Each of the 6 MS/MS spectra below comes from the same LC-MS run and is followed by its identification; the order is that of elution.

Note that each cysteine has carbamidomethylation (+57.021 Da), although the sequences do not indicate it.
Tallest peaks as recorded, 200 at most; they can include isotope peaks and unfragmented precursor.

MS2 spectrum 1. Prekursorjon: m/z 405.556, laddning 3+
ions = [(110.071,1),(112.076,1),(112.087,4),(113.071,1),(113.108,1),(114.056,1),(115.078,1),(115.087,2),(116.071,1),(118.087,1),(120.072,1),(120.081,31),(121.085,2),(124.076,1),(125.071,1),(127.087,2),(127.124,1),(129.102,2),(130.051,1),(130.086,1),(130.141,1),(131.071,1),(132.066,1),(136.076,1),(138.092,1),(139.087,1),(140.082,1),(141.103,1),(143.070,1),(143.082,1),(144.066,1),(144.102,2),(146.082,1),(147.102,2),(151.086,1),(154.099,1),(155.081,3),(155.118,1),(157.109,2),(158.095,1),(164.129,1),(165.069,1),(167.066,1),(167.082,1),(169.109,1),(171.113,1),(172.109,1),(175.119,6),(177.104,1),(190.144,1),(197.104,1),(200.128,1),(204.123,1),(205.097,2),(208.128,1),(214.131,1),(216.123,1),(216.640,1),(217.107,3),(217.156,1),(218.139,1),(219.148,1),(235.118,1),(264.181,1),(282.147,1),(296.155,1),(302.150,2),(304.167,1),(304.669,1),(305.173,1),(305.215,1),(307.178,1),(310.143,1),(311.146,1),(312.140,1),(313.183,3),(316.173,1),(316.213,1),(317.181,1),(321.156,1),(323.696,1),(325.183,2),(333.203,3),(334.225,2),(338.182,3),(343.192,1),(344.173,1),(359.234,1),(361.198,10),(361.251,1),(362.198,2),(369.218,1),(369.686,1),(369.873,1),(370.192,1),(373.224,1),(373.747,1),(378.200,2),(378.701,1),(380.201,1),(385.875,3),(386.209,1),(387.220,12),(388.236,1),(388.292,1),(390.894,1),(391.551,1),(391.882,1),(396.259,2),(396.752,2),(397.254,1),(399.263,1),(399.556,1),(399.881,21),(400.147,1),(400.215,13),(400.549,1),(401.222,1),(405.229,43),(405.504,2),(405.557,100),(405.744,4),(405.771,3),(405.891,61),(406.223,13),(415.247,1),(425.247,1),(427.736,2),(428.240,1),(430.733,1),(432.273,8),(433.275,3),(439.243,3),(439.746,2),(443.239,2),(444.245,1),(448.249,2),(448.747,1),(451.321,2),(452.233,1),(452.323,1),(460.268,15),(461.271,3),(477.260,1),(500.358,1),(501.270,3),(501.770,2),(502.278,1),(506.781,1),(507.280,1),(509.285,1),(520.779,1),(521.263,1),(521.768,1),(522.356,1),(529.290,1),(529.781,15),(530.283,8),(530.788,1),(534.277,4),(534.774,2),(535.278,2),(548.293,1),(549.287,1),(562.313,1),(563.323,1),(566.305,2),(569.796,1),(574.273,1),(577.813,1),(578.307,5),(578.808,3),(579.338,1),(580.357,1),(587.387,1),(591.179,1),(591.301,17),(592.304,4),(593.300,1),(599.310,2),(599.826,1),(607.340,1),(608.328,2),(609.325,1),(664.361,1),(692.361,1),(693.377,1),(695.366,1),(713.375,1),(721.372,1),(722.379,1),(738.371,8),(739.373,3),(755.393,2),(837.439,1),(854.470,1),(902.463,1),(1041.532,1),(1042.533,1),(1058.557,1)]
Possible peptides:
#1 RGFVFGGRYR [very high, 99%]
Labelled peaks: imm(R-NH3) (112.087) | imm(F) (120.081) | imm(F) iso1 (121.085) | imm(Y) (136.076) | y1-H2O (157.109) | y1-NH3 (158.095) | y1 (175.119) | int(GF-CO) (177.104) | b2-NH3 (197.104) | int(GF) (205.097) | b2 (214.131) | y5-NH3^2 (296.155) | b5^2 (304.167) | y5^2 (304.669) | y5^2 iso1 (305.173) | y2-NH3 (321.156) | a3 (333.203) | y2 (338.182) | b3-H2O (343.192) | b3-NH3 (344.173) | b3 (361.198) | y6-NH3^2 (369.686) | y6^2 (378.200) | y6^2 iso1 (378.701) | prec-H2O^3 (399.556) | prec-NH3^3 (399.881) | prec-NH3^3 iso1 (400.215) | prec-NH3^3 iso2 (400.549) | prec^3 (405.557) | prec^3 iso1 (405.891) | prec^3 iso2 (406.223) | y7^2 (427.736) | y7^2 iso1 (428.240) | b8-NH3^2 (430.733) | a4 (432.273) | a4 iso1 (433.275) | b8^2 (439.243) | b8^2 iso1 (439.746) | b4-NH3 (443.239) | b4-NH3 iso1 (444.245) | b4 (460.268) | b4 iso1 (461.271) | y3-NH3 (477.260) | y8^2 (501.270) | y8^2 iso1 (501.770) | b9^2 (520.779) | y9-NH3^2 (521.263) | y9-NH3^2 iso1 (521.768) | y9^2 (529.781) | y9^2 iso1 (530.283) | y9^2 iso2 (530.788) | y4-NH3 (534.277) | y4-NH3 iso1 (535.278) | a5 (579.338) | y5-NH3 (591.301) | y5-NH3 iso1 (592.304) | b5 (607.340) | y5 (608.328) | b6 (664.361) | b7 (721.372) | b7 iso1 (722.379) | y6-NH3 (738.371) | y6-NH3 iso1 (739.373) | y6 (755.393) | y7-NH3 (837.439) | y7 (854.470) | y9-NH3 (1041.532) | y9-NH3 iso1 (1042.533) | y9 (1058.557)

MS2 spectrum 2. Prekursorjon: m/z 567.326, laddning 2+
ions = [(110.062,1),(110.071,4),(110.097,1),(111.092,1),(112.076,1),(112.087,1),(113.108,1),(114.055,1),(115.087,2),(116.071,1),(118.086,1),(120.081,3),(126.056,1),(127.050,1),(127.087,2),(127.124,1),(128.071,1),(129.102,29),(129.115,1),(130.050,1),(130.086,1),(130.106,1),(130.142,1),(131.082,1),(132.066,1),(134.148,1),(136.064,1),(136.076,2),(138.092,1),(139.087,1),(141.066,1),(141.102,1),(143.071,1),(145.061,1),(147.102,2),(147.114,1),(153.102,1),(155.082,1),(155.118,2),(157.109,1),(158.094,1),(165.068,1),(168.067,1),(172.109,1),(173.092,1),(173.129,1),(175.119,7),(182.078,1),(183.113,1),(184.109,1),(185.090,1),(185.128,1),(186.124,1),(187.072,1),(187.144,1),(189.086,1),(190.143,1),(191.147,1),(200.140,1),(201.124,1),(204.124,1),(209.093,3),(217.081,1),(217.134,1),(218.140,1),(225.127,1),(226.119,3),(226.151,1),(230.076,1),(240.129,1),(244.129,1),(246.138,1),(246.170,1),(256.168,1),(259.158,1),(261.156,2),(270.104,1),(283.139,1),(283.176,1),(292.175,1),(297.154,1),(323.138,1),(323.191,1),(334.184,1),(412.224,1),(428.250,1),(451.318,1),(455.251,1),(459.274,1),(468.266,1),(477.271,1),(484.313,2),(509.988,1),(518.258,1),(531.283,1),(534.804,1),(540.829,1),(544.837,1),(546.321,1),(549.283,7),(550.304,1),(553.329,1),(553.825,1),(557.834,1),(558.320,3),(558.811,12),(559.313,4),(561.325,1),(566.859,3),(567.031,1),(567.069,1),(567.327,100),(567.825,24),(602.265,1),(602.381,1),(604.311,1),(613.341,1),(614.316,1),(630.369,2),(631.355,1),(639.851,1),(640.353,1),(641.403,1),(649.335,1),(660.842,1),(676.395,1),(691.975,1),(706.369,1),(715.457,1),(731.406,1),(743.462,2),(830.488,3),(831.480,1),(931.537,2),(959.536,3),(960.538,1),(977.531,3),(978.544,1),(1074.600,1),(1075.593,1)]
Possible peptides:
#1 RFVNLISER [high, 95%]
Labelled peaks: imm(R-NH3) (112.087) | imm(F) (120.081) | a1 (129.115) | y1-H2O (157.109) | y1-NH3 (158.094) | y1 (175.119) | y4-NH3^2 (244.129) | int(NLIS) (428.250) | prec-H2O^2 (558.320) | prec-NH3^2 (558.811) | prec-NH3^2 iso1 (559.313) | prec^2 (567.327) | prec^2 iso1 (567.825) | a5 (602.381) | b5-NH3 (613.341) | b5 (630.369) | y6 (731.406) | b6 (743.462) | b7 (830.488) | a8 (931.537) | b8 (959.536) | b8 iso1 (960.538) | y8 (977.531)

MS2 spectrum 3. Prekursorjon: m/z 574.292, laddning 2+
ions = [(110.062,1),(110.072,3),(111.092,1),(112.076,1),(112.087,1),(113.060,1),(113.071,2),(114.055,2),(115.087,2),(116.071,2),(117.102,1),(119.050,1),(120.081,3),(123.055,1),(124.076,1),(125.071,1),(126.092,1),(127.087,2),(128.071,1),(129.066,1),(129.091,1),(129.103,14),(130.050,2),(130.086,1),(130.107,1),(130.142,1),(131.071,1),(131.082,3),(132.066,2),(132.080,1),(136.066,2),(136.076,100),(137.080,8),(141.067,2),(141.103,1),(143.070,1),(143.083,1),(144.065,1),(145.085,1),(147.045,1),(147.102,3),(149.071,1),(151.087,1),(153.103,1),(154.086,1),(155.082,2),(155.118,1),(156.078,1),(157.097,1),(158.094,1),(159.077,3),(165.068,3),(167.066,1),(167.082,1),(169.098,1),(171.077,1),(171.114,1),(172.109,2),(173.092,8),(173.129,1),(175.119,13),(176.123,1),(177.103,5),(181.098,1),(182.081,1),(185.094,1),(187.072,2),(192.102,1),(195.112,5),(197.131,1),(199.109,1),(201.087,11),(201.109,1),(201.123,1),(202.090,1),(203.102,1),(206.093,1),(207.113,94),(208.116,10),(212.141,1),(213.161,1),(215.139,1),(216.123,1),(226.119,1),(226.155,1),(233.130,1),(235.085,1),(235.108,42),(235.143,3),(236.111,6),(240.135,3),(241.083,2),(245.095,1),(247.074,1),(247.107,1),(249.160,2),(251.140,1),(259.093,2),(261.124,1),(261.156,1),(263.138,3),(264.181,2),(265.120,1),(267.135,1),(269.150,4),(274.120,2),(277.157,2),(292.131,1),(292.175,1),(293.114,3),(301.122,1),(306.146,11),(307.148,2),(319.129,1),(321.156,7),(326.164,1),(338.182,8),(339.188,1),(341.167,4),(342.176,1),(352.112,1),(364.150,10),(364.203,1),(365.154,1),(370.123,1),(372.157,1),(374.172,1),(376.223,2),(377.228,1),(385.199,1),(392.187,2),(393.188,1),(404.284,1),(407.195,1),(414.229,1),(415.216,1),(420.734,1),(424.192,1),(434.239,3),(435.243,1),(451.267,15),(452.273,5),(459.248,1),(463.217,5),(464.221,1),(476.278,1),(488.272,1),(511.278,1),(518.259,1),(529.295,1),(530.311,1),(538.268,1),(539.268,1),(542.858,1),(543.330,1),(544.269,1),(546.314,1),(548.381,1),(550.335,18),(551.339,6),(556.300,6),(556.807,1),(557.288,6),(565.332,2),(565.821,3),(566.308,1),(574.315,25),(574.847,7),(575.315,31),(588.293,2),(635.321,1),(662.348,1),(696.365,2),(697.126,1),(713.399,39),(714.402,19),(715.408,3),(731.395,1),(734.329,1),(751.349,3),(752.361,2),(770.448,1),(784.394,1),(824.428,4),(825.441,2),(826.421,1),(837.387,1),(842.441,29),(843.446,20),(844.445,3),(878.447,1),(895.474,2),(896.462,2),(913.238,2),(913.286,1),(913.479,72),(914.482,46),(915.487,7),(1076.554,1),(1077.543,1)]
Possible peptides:
#1 AYAEYVIYR [very high, 99%]
Labelled peaks: imm(R-NH3) (112.087) | imm(Y) (136.076) | imm(Y) iso1 (137.080) | y1-NH3 (158.094) | int(AE-CO) (173.092) | y1 (175.119) | y1 iso1 (176.123) | int(AE) (201.087) | int(AE) iso1 (202.090) | a2 (207.113) | a2 iso1 (208.116) | int(VI) (213.161) | b2 (235.108) | int(YV-CO) (235.143) | b2 iso1 (236.111) | int(IY-CO) (249.160) | int(YV) (263.138) | int(EY-CO) (265.120) | int(IY) (277.157) | int(EY) (293.114) | b3 (306.146) | b3 iso1 (307.148) | y2-NH3 (321.156) | y2 (338.182) | y2 iso1 (339.188) | int(YAE) (364.150) | int(YAE) iso1 (365.154) | int(YVI) (376.223) | int(YVI) iso1 (377.228) | y3-NH3 (434.239) | y3-NH3 iso1 (435.243) | y3 (451.267) | y3 iso1 (452.273) | int(AEYV) (463.217) | int(AEYV) iso1 (464.221) | y4 (550.335) | y4 iso1 (551.339) | y5 (713.399) | y5 iso1 (714.402) | y5 iso2 (715.408) | y6-H2O (824.428) | y6 (842.441) | y6 iso1 (843.446) | y6 iso2 (844.445) | y7-H2O (895.474) | y7 (913.479) | y7 iso1 (914.482) | y7 iso2 (915.487)

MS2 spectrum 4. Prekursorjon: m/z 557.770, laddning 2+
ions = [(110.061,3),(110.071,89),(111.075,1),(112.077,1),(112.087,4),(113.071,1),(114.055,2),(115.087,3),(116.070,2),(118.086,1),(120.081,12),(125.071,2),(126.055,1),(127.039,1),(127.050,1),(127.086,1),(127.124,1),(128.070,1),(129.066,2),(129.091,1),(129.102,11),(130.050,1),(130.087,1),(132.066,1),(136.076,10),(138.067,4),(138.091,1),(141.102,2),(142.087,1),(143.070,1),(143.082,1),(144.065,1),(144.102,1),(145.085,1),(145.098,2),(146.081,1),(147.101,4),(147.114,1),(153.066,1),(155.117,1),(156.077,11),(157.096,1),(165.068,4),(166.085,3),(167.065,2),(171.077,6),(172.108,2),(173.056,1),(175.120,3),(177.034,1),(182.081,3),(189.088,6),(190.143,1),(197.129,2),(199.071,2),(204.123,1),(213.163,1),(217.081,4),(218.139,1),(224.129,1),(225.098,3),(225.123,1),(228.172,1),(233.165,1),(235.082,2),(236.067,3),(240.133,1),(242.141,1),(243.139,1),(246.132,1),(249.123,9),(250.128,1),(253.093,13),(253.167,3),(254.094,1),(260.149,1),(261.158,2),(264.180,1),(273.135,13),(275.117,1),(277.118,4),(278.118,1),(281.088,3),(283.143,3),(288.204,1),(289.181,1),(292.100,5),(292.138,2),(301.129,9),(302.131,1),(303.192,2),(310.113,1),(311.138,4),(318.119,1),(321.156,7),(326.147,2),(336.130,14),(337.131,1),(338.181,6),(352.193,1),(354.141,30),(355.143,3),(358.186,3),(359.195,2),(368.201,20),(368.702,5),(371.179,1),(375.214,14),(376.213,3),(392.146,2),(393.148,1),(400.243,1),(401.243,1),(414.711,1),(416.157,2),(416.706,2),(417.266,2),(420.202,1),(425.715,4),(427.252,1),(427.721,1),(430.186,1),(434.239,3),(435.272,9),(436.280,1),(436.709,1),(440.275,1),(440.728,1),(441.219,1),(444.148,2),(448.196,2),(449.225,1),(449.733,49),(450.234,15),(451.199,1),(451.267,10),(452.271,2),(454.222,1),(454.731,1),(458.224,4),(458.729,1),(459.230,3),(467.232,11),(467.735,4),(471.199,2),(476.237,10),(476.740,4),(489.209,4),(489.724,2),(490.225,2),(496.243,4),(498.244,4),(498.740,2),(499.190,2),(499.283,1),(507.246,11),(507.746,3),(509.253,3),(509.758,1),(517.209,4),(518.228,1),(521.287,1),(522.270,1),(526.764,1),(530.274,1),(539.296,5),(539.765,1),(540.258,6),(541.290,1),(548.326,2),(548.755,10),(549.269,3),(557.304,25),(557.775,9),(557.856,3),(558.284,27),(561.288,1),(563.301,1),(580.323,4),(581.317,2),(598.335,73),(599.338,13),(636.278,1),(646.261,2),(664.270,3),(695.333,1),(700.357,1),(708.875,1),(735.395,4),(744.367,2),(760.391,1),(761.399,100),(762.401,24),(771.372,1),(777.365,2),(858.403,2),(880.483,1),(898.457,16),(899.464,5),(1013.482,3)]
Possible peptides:
#1 TDHYFLRY [very high, 99%]
Labelled peaks: imm(H) (110.071) | imm(H) iso1 (111.075) | imm(R-NH3) (112.087) | imm(F) (120.081) | imm(Y) (136.076) | y1 (182.081) | a2 (189.088) | b2-H2O (199.071) | b2 (217.081) | int(DH-CO) (225.098) | int(FL-CO) (233.165) | int(DH) (253.093) | int(DH) iso1 (254.094) | int(FL) (261.158) | int(HY-CO) (273.135) | int(YF-CO) (283.143) | int(HY) (301.129) | int(HY) iso1 (302.131) | int(YF) (311.138) | y2-NH3 (321.156) | a3 (326.147) | b3-H2O (336.130) | b3-H2O iso1 (337.131) | y2 (338.181) | b3 (354.141) | b3 iso1 (355.143) | int(DHY) (416.157) | y3-NH3 (434.239) | y6-NH3^2 (441.219) | int(HYF) (448.196) | y6^2 (449.733) | y6^2 iso1 (450.234) | y3 (451.267) | y3 iso1 (452.271) | b7-H2O^2 (458.224) | b7-H2O^2 iso1 (458.729) | b7^2 (467.232) | b7^2 iso1 (467.735) | a4 (489.209) | y7-H2O^2 (498.244) | b4-H2O (499.190) | y7^2 (507.246) | y7^2 iso1 (507.746) | b4 (517.209) | y4-H2O (580.323) | y4 (598.335) | y4 iso1 (599.338) | a5 (636.278) | b5-H2O (646.261) | b5 (664.270) | y5-NH3 (744.367) | y5 (761.399) | y5 iso1 (762.401) | y6 (898.457) | y6 iso1 (899.464) | y7 (1013.482)

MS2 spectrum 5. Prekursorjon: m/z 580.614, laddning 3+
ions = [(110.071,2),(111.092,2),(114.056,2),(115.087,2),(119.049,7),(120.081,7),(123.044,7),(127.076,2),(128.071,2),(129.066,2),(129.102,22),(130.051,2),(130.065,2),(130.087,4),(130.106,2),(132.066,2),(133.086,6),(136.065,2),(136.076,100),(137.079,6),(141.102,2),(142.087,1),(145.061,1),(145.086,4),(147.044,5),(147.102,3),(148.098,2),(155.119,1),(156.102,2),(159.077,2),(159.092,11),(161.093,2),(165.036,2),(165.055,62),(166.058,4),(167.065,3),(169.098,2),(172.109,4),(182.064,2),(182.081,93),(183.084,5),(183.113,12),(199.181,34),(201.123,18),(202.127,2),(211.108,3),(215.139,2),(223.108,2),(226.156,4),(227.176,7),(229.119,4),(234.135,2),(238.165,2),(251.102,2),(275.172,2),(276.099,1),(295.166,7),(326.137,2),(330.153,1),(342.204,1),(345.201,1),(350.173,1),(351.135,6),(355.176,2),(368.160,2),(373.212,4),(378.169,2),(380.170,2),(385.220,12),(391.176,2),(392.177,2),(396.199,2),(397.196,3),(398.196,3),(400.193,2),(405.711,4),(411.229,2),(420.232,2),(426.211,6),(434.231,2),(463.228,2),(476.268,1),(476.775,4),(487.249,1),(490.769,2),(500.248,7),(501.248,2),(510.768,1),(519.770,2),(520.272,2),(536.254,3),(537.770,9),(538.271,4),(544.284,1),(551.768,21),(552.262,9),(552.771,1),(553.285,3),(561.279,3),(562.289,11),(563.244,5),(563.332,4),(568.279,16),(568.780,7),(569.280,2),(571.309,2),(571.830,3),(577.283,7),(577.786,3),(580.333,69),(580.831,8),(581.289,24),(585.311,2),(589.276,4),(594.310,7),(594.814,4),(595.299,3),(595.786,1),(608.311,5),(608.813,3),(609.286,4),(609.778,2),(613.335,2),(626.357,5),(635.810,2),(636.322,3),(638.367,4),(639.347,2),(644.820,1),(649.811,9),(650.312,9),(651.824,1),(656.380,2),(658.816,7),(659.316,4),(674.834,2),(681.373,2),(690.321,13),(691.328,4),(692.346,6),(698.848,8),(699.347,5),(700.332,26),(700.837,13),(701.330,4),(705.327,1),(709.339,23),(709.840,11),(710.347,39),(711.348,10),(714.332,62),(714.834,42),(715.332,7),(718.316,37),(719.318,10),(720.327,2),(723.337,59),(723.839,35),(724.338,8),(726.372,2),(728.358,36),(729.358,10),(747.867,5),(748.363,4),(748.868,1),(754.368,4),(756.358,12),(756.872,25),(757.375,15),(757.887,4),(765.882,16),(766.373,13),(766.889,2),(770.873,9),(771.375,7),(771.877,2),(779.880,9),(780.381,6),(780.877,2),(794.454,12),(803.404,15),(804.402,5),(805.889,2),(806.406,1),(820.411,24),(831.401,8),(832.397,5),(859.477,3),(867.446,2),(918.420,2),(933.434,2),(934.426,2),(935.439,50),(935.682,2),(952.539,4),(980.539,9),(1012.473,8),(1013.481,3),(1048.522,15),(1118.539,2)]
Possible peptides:
#1 EVDLRDPGRDYELY [very high, 98%]
Labelled peaks: imm(Y) (136.076) | imm(Y) iso1 (137.079) | y1 (182.081) | y1 iso1 (183.084) | a2 (201.123) | a2 iso1 (202.127) | b2-H2O (211.108) | b2 (229.119) | y2 (295.166) | b3-H2O (326.137) | int(DLR) (385.220) | int(RDPG) (426.211) | int(DLRD) (500.248) | int(DLRD) iso1 (501.248) | b9-H2O^2 (510.768) | b9^2 (519.770) | b9^2 iso1 (520.272) | b10-H2O^2 (568.279) | b10-H2O^2 iso1 (568.780) | b10-H2O^2 iso2 (569.280) | b10^2 (577.283) | b10^2 iso1 (577.786) | int(PGRDY) (589.276) | b5 (613.335) | b11-H2O^2 (649.811) | b11-H2O^2 iso1 (650.312) | b11^2 (658.816) | b11^2 iso1 (659.316) | y11^2 (698.848) | y11^2 iso1 (699.347) | b6-H2O (710.347) | b6-H2O iso1 (711.348) | b12-H2O^2 (714.332) | b12-H2O^2 iso1 (714.834) | b12-H2O^2 iso2 (715.332) | int(PGRDYE) (718.316) | int(PGRDYE) iso1 (719.318) | int(PGRDYE) iso2 (720.327) | b12^2 (723.337) | b12^2 iso1 (723.839) | b12^2 iso2 (724.338) | b6 (728.358) | b6 iso1 (729.358) | y12^2 (756.358) | b13-H2O^2 (770.873) | b13-H2O^2 iso1 (771.375) | b13-H2O^2 iso2 (771.877) | b13^2 (779.880) | b13^2 iso1 (780.381) | b13^2 iso2 (780.877) | y13^2 (805.889) | y8 (1012.473) | y8 iso1 (1013.481)
Probable second peptide in the scan: LLDQRPAWY/2 at m/z 581.31, with b2 (227.176) | b3 (342.204) | y2 (368.160) | y4 (536.254) | b7 (794.454) | y6 (820.411) | y7 (935.439) | b8 (980.539) | y8 (1048.522)

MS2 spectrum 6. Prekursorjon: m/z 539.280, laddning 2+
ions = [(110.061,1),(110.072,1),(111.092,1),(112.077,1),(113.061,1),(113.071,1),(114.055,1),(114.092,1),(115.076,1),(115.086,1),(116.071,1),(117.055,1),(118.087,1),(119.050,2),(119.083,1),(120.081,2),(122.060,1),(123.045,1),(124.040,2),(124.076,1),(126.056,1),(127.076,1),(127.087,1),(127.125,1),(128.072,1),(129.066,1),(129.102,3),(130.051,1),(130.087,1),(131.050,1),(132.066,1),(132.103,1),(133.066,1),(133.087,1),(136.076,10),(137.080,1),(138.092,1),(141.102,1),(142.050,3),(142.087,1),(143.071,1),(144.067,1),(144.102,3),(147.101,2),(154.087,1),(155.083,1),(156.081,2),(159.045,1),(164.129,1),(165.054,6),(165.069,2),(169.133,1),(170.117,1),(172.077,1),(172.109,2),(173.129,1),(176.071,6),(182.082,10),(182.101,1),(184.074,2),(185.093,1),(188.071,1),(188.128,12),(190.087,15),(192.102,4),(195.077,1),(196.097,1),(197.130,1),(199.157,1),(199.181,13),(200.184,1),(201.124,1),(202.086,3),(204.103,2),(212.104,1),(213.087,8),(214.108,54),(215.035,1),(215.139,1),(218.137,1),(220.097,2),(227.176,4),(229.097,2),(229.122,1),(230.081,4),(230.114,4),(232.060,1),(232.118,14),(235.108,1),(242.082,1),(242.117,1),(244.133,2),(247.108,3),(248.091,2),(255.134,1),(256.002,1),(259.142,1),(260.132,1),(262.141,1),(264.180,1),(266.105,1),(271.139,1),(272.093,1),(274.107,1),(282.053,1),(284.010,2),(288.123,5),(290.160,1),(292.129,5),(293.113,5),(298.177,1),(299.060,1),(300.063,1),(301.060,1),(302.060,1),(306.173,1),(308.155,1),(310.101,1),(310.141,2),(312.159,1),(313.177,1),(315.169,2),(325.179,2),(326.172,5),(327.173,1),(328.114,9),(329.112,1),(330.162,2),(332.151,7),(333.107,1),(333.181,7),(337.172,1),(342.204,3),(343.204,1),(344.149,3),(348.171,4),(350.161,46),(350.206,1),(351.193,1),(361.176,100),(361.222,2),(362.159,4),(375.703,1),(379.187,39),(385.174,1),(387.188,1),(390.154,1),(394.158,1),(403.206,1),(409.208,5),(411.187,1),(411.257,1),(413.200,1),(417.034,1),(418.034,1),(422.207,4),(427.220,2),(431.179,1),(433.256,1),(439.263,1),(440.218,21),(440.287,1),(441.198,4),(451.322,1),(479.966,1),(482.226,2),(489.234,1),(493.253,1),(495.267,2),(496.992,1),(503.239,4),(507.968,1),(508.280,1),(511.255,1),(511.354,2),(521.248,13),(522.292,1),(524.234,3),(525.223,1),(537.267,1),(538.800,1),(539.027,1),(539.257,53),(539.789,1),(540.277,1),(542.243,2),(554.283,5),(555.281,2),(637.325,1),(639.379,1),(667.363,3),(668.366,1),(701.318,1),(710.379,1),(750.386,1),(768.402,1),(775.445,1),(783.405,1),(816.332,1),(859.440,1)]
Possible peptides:
#1 LIDPDLTQY [high, 90%]
Labelled peaks: imm(Y) (136.076) | imm(Y) iso1 (137.080) | y1 (182.082) | a2 (199.181) | a2 iso1 (200.184) | b2 (227.176) | y2-H2O (292.129) | y2-NH3 (293.113) | y2 (310.141) | b3 (342.204) | b3 iso1 (343.204) | y3-NH3 (394.158) | y3 (411.187) | b5 (554.283) | b5 iso1 (555.281) | b6 (667.363) | b6 iso1 (668.366)

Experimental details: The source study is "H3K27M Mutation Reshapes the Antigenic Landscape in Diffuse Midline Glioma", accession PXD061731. Derived from Homo sapiens. The study asks how the H3K27M histone mutation shapes HLA class I peptide presentation in paediatric diffuse midline glioma. Patient-derived H3K27M-mutant cell lines and isogenic lines with the mutant allele knocked out were profiled by immunopeptidomics, basal and after IFN-gamma stimulation. This subset holds the untreated BT245 parental and knockout samples, each as two acetonitrile fraction pools. Recorded for this sample: strain: BT245; material: cells; genotype: H3K27M mutant (parental); health: diffuse midline glioma, H3K27-altered; treatment: untreated; medium: tumour stem medium; extract: HLA class I immunoprecipitation (W6/32). The experiment did not involve protease digestion of the sample. The peptide ions were fragmented by HCD; the mass spectrometer was Orbitrap Exploris 480.